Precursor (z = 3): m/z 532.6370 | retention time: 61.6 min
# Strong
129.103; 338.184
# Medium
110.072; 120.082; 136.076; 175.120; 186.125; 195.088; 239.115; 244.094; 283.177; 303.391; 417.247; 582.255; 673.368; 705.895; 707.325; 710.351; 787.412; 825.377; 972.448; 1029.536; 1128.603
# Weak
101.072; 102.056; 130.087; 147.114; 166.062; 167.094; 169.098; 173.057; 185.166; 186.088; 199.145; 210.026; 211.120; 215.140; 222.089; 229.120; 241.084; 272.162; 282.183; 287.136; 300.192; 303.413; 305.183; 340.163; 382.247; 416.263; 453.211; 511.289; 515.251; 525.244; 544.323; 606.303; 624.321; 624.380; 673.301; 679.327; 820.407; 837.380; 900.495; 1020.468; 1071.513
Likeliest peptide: GKPGKVEINEQQLR, high
Intensity explained: 24%
Backbone bonds with an ion: 10 of 13
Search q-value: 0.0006
Protein: Ribosome-recycling factor, mitochondrial (mRRF1, Q8T0M6)
Position in protein: 59-72
Protein's organism: Drosophila melanogaster
Order not fixed by the main ion series: G1-K2, G4-K5, Q12-L13
Peak identities:
101.072,imm(Q)
102.056,imm(E)
169.098,b2-NH3
175.120,y1
186.125,b2
283.177,b3
382.247,int. PGKV
416.263,y3
511.289,int. PGKVE
544.323,y4
673.368,y5
705.895,y12++
787.412,y6
900.495,y7
1029.536,y8
1128.603,y9

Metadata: The sample originates from Drosophila melanogaster. Protease: trypsin. Fragmentation | HCD.